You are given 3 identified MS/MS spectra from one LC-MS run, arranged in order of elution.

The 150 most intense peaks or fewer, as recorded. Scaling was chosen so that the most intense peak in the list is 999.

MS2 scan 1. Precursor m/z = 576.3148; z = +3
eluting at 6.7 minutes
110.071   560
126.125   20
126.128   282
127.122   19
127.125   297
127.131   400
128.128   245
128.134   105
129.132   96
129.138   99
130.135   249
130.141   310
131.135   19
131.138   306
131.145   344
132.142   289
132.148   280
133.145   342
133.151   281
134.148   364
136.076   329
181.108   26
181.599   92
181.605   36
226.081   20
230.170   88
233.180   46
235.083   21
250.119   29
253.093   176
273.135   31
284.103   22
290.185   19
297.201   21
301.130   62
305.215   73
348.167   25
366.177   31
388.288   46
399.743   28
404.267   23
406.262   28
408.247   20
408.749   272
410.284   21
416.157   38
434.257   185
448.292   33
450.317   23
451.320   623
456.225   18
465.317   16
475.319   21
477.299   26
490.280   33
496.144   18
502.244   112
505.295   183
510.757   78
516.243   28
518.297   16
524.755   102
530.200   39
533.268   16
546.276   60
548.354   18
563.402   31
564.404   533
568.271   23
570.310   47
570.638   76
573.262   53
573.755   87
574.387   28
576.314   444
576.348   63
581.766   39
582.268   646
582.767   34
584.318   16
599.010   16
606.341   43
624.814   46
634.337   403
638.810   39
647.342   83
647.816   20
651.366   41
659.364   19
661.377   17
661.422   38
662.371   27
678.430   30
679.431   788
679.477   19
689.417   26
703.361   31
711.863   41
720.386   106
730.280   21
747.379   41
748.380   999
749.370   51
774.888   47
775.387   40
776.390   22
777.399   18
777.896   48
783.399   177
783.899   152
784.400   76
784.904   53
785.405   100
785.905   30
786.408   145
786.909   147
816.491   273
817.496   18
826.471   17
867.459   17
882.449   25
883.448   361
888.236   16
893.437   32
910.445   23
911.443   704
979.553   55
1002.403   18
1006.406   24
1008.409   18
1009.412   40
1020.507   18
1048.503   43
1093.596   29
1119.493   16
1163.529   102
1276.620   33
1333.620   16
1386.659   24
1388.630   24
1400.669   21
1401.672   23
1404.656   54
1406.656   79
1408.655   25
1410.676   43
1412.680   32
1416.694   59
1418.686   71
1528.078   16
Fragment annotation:
mz,ion
451.320,y1+ +K[+304.2071]
564.404,y2+ +I
679.431,y3+ +D
816.491,y4+ +H
408.749,y4++
979.553,y5+ +Y
490.280,y5++
1093.596,y6+ +N
647.342,y8++ +AE
434.257,b1+ +[+304.2071]-E
505.295,b2+ +A
634.337,b3+ +E
748.380,b4+ +N
911.443,b5+ +Y
1048.503,b6+ +H
524.755,b6++
1163.529,b7+ +D
582.268,b7++
1276.620,b8+ +I
638.810,b8++
661.422,y3-H2O+
399.743,y4-H2O++
893.437,b5-H2O+
516.243,b6-NH3++
573.262,b7-H2O++
573.755,b7-NH3++
406.262,a1+
477.299,a2+
606.341,a3+
720.386,a4+
883.448,a5+
1020.507,a6+
570.310,parent-H2O+++
570.638,parent-NH3+++
576.314,parent+++
253.093,int HD
273.135,int YH-CO
301.130,int YH
366.177,int HDI
416.157,int YHD
530.200,int NYHD
110.071,immonium H
136.076,immonium Y
305.215,whole tag
126.125,reporter ion
126.128,reporter ion
127.122,reporter ion
127.125,reporter ion
127.131,reporter ion
128.128,reporter ion
128.134,reporter ion
129.132,reporter ion
129.138,reporter ion
130.135,reporter ion
130.141,reporter ion
131.135,reporter ion
131.138,reporter ion
131.145,reporter ion
132.142,reporter ion
132.148,reporter ion
133.145,reporter ion
133.151,reporter ion
134.148,reporter ion
582.767,b7++ M+1
817.496,y4+ M+1
Plausible peptides:
1) [+304.2071]-EAENYHDIK[+304.2071]: very high
Modifications: a TMTpro tag on the N-terminus and a TMTpro tag on K9
Molecular formula: C64[13C]14H121N15[15N]4O24
Theoretical neutral mass: 1725.9183 Da
Intensity explained: 80%
Organism: Mus musculus

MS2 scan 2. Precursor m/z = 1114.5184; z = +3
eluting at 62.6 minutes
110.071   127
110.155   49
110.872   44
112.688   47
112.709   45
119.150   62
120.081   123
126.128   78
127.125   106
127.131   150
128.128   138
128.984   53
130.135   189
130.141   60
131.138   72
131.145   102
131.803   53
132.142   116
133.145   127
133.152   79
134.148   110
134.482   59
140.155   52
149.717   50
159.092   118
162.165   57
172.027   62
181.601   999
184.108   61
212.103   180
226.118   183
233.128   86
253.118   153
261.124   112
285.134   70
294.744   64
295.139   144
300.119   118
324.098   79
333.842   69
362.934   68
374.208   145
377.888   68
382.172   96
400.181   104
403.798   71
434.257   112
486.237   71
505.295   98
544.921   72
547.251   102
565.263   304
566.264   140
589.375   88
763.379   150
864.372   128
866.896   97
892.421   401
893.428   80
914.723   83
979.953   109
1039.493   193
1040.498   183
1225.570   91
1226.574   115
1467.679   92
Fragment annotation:
mz,ion
253.118,y2+ +SF
565.263,y6+
864.372,y9+ +PDS
434.257,b1+ +[+304.2071]-E
505.295,b2+ +A
763.379,b4+ +EE
892.421,b5+ +E
1039.493,b6+ +F
1225.570,b7+ +W
1467.679,b9+ +QN
866.896,b11++ +QH
547.251,y6-H2O+
212.103,int PGG
300.119,int PDS
374.208,int PYI
400.181,int PGGTS
486.237,int PQPY
110.071,immonium H
120.081,immonium F
159.092,immonium W
126.128,reporter ion
127.125,reporter ion
127.131,reporter ion
128.128,reporter ion
130.135,reporter ion
130.141,reporter ion
131.138,reporter ion
131.145,reporter ion
132.142,reporter ion
133.145,reporter ion
133.152,reporter ion
134.148,reporter ion
566.264,y6+ M+1
893.428,b5+ M+1
1040.498,b6+ M+1
1226.574,b7+ M+1
Plausible peptides:
1) [+304.2071]-EAEEEFWQNQHPQPYIFPDSPGGTSF: high
Modifications: a TMTpro tag on the N-terminus
Molecular formula: C147[13C]7H210N34[15N]2O48
Theoretical neutral mass: 3340.5274 Da
Intensity explained: 60%
Organism: Mus musculus

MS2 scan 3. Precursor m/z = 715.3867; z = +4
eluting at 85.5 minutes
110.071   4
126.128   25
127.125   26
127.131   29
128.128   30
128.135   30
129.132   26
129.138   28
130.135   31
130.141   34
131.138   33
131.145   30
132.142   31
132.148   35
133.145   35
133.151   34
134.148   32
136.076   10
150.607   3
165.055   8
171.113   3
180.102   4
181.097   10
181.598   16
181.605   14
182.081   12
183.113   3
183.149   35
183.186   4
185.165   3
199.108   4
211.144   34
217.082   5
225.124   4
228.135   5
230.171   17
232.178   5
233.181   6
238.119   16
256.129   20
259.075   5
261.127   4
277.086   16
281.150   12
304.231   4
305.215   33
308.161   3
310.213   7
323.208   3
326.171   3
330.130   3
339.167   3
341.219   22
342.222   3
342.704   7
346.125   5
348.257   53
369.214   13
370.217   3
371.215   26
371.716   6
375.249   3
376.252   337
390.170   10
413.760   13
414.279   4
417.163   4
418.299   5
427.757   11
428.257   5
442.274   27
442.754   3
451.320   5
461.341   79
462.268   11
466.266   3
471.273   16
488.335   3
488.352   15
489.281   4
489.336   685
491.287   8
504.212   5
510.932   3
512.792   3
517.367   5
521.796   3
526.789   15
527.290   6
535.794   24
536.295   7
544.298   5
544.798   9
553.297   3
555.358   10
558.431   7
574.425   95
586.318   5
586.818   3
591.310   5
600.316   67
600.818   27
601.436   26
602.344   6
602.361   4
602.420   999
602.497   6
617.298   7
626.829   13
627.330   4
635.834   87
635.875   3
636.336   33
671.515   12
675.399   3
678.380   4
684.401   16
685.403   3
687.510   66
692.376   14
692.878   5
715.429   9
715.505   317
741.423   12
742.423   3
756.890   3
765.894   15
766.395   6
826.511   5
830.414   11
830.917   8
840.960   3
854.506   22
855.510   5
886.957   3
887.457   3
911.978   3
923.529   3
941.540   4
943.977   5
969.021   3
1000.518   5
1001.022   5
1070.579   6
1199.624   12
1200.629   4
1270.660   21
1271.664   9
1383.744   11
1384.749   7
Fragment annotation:
mz,ion
182.081,y1+ +Y
281.150,y2+ +V
491.287,y4+ +PI
442.274,b1+ +[+304.2071]-H
555.358,b2+ +L
684.401,b3+ +E
342.704,b3++
741.423,b4+ +G
371.215,b4++
854.506,b5+ +L
427.757,b5++
941.540,b6+ +S
471.273,b6++
1070.579,b7+ +E
535.794,b7++
1199.624,b8+ +E
600.316,b8++
1270.660,b9+ +A
635.834,b9++
1383.744,b10+ +I
692.376,b10++
765.894,b11++ +M[+15.9949]
830.414,b12++ +E
886.957,b13++ +L
943.977,b14++ +N
1000.518,b15++ +L
923.529,b6-H2O+
462.268,b6-H2O++
526.789,b7-H2O++
591.310,b8-H2O++
626.829,b9-H2O++
756.890,b11-H2O++
414.279,a1+
826.511,a5+
110.071,immonium H
136.076,immonium Y
305.215,whole tag
126.128,reporter ion
127.125,reporter ion
127.131,reporter ion
128.128,reporter ion
128.135,reporter ion
129.132,reporter ion
129.138,reporter ion
130.135,reporter ion
130.141,reporter ion
131.138,reporter ion
131.145,reporter ion
132.142,reporter ion
132.148,reporter ion
133.145,reporter ion
133.151,reporter ion
134.148,reporter ion
371.716,b4++ M+1
428.257,b5++ M+1
527.290,b7-H2O++ M+1
536.295,b7++ M+1
600.818,b8++ M+1
627.330,b9-H2O++ M+1
636.336,b9++ M+1
685.403,b3+ M+1
692.878,b10++ M+1
742.423,b4+ M+1
766.395,b11++ M+1
830.917,b12++ M+1
855.510,b5+ M+1
887.457,b13++ M+1
1001.022,b15++ M+1
1200.629,b8+ M+1
1271.664,b9+ M+1
1384.749,b10+ M+1
Plausible peptides:
1) [+304.2071]-HLEGLSEEAIM[+15.9949]ELNLPTGIPIVY: very high
Modifications: a TMTpro tag on the N-terminus and oxidation on M11
Molecular formula: C123[13C]7H209N27[15N]2O40S
Theoretical neutral mass: 2857.5108 Da
Intensity explained: 28%
Organism: Mus musculus

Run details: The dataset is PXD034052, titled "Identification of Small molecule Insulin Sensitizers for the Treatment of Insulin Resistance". The sample was taken from Mus musculus. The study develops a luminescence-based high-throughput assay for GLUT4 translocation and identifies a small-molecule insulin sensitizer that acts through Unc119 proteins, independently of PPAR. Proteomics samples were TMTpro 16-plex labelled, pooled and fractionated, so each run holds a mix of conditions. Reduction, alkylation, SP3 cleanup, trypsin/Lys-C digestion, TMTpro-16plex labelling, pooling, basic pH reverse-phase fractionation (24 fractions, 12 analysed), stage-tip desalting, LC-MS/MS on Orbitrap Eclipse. The proteins had been digested by trypsin. Acquisition: HCD on Orbitrap Eclipse.